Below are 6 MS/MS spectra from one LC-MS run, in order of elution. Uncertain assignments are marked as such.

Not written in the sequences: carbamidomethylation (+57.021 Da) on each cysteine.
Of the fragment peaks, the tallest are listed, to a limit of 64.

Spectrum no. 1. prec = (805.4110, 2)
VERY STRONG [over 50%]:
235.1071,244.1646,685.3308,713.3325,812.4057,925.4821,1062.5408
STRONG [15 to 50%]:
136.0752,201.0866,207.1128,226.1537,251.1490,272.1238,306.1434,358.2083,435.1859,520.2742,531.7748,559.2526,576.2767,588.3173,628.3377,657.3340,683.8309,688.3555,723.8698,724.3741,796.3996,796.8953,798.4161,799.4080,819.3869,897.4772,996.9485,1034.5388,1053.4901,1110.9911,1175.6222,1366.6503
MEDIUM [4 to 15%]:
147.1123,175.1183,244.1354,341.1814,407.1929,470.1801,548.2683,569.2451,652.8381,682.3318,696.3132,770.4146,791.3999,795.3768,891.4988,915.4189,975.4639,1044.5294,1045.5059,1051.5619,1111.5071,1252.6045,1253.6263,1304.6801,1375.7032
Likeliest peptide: YAAELHLVHW[Dioxidation]NPK - fairly confident, 90%
From protein: Carbonic anhydrase 3 (Ca3, P16015) | Residues the ladder does not order: none
Matched peaks:
* 136.0752 = imm. Y
* 147.1123 = y1
* 201.0866 = internal-AE
* 207.1128 = a2
* 226.1537 = y2-H2O
* 235.1071 = b2
* 244.1646 = y2
* 251.1490 = internal-LH
* 272.1238 = internal-AAE
* 306.1434 = b3
* 341.1814 = y3-NH3
* 358.2083 = y3
* 407.1929 = a4
* 435.1859 = b4
* 470.1801 = internal-HW[Dioxidation]N
* 520.2742 = a5
* 531.7748 = y8++
* 548.2683 = b5
* 559.2526 = y4-NH3
* 569.2451 = internal-VHW[Dioxidation]N
* 576.2767 = y4
* 588.3173 = y9++
* 652.8381 = y10++
* 657.3340 = a6
* 683.8309 = b11++
* 685.3308 = b6
* 688.3555 = y11++
* 696.3132 = y5-NH3
* 713.3325 = y5
* 723.8698 = y12++
* 724.3741 = y12++ isotope
* 770.4146 = a7
* 795.3768 = y6-NH3
* 796.3996 = parent-H2O++
* 796.8953 = parent-NH3++
* 798.4161 = b7
* 812.4057 = y6
* 897.4772 = b8
* 925.4821 = y7
* 1034.5388 = b9
* 1045.5059 = y8-NH3
* 1062.5408 = y8
* 1175.6222 = y9
* 1252.6045 = b10
* 1304.6801 = y10
* 1366.6503 = b11
* 1375.7032 = y11

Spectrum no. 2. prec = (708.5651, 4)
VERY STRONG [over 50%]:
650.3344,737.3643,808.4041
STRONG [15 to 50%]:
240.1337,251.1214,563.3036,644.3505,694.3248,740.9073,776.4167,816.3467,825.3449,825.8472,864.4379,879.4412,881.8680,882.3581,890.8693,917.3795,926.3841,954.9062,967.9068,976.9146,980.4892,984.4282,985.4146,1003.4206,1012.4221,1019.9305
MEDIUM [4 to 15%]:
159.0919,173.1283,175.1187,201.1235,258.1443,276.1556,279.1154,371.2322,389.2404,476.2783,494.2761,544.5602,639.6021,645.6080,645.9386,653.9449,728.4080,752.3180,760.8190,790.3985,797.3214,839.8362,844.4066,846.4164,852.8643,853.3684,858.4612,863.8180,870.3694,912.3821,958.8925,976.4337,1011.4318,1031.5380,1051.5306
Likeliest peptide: EKLCYVALDFENEMATAASSSSLEK + a calcium ion in place of two protons (+37.947 Da) (site open) - fairly confident, 90%
Matched peaks:
* 173.1283 = internal-SL-CO
* 201.1235 = internal-SL
* 240.1337 = b2-H2O
* 258.1443 = b2
* 276.1556 = y2
* 371.2322 = b3
* 389.2404 = y3
* 476.2783 = y4
* 563.3036 = y5
* 650.3344 = y6
* 694.3248 = b5
* 737.3643 = y7
* 752.3180 = b12-NH3++
* 760.8190 = b12++
* 790.3985 = y8-H2O
* 808.4041 = y8
* 816.3467 = b13-H2O++
* 825.3449 = b13++
* 825.8472 = b13++ isotope
* 846.4164 = b7-H2O
* 864.4379 = b7
* 870.3694 = y16++
* 879.4412 = y9
* 881.8680 = b14-H2O++
* 882.3581 = b14-NH3++
* 890.8693 = b14++
* 917.3795 = b15-H2O++
* 926.3841 = b15++
* 967.9068 = b16-H2O++
* 976.9146 = b16++
* 980.4892 = y10
* 984.4282 = y18++
* 1003.4206 = b17-H2O++
* 1011.4318 = y19-NH3++
* 1012.4221 = b17++
* 1019.9305 = y19++
* 1051.5306 = y11

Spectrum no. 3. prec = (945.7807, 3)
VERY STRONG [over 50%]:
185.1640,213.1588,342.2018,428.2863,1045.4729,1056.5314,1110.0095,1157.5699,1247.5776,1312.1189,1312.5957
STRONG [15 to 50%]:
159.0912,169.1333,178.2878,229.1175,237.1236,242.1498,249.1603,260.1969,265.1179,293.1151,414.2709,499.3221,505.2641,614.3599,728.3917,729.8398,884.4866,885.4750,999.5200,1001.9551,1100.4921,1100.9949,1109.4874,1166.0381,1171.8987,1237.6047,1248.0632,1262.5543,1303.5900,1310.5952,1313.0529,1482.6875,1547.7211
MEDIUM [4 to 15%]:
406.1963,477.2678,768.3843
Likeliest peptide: IVEYLQSYDEITAMTGDGVNDAPALK plus a sodium ion in place of a proton (+21.982 Da), site not determined - fairly confident, 90%
From protein: Sarcoplasmic/endoplasmic reticulum calcium ATPase 1 (Atp2a1, Q8R429)
Matched peaks:
* 185.1640 = a2
* 213.1588 = b2
* 229.1175 = internal-VE
* 242.1498 = internal-LQ
* 260.1969 = y2
* 265.1179 = internal-EY-CO
* 293.1151 = internal-EY
* 342.2018 = b3
* 406.1963 = internal-EYL
* 428.2863 = y4
* 477.2678 = a4
* 499.3221 = y5
* 505.2641 = b4
* 614.3599 = y6
* 728.3917 = y7
* 884.4866 = y9
* 999.5200 = y10
* 1001.9551 = y19++
* 1045.4729 = y20++
* 1056.5314 = y11
* 1100.4921 = y21-H2O++
* 1100.9949 = y21-NH3++
* 1109.4874 = y21++
* 1157.5699 = y12
* 1166.0381 = y22++
* 1247.5776 = y23++
* 1262.5543 = b10
* 1303.5900 = y24-NH3++
* 1547.7211 = b13

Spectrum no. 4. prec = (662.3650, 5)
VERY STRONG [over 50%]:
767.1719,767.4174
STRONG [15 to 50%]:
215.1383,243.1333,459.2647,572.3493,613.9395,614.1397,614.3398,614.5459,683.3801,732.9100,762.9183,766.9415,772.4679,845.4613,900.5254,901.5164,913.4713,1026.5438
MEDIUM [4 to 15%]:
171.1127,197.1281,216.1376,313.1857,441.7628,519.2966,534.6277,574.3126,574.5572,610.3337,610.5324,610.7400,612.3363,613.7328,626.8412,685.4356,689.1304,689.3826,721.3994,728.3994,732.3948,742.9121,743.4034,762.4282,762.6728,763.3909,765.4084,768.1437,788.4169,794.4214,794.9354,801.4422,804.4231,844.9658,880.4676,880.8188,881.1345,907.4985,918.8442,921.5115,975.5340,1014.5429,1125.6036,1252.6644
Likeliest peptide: LEPSKITKFENAFLSHVISQHQSLLGNIR at M+1 - fairly confident, 95%
From protein: ATP synthase F(1) complex subunit alpha, mitochondrial (Atp5f1a, Q03265) | Residues the ladder does not order: L1-E2, P3-I6, T7-F13, S19-Q20, G26-R29
Matched peaks:
* 215.1383 = a2
* 243.1333 = b2
* 313.1857 = internal-PSK
* 441.7628 = y8-H2O++
* 459.2647 = y4
* 519.2966 = y9++
* 534.6277 = y14+++
* 572.3493 = y5
* 574.3126 = y10-H2O++
* 626.8412 = y11++
* 683.3801 = y12++
* 685.4356 = y6
* 732.9100 = y13++
* 772.4679 = y7
* 801.4422 = y14++
* 844.9658 = y15++
* 845.4613 = y15++ isotope
* 880.4676 = y23+++
* 900.5254 = y8
* 901.5164 = y16++
* 913.4713 = b16-NH3++
* 1252.6644 = y11

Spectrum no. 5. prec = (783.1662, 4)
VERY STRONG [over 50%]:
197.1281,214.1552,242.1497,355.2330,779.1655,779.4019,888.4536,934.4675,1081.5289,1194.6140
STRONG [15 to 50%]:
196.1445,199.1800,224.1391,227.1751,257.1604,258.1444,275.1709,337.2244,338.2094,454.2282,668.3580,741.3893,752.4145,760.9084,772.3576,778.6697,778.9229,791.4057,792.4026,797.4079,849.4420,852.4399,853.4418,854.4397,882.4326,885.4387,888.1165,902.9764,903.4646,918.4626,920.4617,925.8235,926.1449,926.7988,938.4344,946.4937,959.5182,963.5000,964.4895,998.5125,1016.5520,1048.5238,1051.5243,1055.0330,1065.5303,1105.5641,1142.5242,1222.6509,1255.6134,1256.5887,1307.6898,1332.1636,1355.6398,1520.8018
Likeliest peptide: unidentified

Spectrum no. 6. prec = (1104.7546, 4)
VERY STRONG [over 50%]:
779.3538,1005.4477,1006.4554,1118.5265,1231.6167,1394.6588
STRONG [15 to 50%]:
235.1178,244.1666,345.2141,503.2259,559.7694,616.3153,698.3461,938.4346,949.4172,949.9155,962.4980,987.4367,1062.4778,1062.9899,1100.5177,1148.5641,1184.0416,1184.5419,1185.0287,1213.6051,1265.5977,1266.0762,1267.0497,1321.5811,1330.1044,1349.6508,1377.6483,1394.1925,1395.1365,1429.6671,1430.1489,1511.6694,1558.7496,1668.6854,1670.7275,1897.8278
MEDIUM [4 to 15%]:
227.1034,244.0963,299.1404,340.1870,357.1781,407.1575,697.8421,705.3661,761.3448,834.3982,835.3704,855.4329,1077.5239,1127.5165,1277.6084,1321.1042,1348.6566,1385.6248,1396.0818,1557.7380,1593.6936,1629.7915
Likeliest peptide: HPYFYAPELLYYAEQYNEILTQ[Deamidated]CCAEADKESCLTPK - tentative, 45% / HPYFYAPELLYYAEQYNEILTQCCAEADKESCLTPK at M+1 - doubtful, 20% / HPYFYAPELLYYAEQYN[Deamidated]EILTQCCAEADKESCLTPK - doubtful, 10% / HPYFYAPELLYYAEQ[Deamidated]YNEILTQCCAEADKESCLTPK - doubtful, 5%
From protein: Albumin (Alb, P07724)
Matched peaks, taking the likeliest candidate:
* 227.1034 = internal-PE
* 235.1178 = b2
* 244.1666 = y2
* 340.1870 = internal-PEL
* 345.2141 = y3
* 357.1781 = internal-NEI
* 407.1575 = internal-YNE
* 503.2259 = b8++
* 559.7694 = b9++
* 616.3153 = b10++
* 697.8421 = b11++
* 705.3661 = y6
* 761.3448 = b6-H2O
* 779.3538 = b6
* 834.3982 = y7
* 949.9155 = y16++
* 962.4980 = y8
* 987.4367 = b8-H2O
* 1005.4477 = b8
* 1006.4554 = y17++
* 1062.4778 = y26+++
* 1062.9899 = y18++
* 1077.5239 = y9
* 1100.5177 = b9-H2O
* 1118.5265 = b9
* 1127.5165 = y19++
* 1148.5641 = y10
* 1184.5419 = y20++
* 1213.6051 = b10-H2O
* 1231.6167 = b10
* 1266.0762 = y21++
* 1277.6084 = y11
* 1321.1042 = y22-H2O++
* 1321.5811 = y22-NH3++
* 1330.1044 = y22++
* 1348.6566 = y12
* 1349.6508 = y12 isotope
* 1385.6248 = y23-H2O++
* 1394.6588 = b11
* 1430.1489 = y24++
* 1511.6694 = y25++
* 1557.7380 = b12
* 1558.7496 = b12 isotope
* 1668.6854 = y14

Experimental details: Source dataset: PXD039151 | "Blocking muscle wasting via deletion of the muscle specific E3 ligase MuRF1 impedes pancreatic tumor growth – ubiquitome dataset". The origin of the sample is Mus musculus. Tibialis anterior muscles pooled per group (3-6 mice), proteins extracted and trypsin digested, diGly (K-ε-GG) peptides enriched with the PTMScan Ubiquitin Remnant Motif kit, LC-MS/MS on Orbitrap Fusion Lumos. Cleaved with trypsin. Fragmentation by HCD; spectra measured on Orbitrap Fusion Lumos.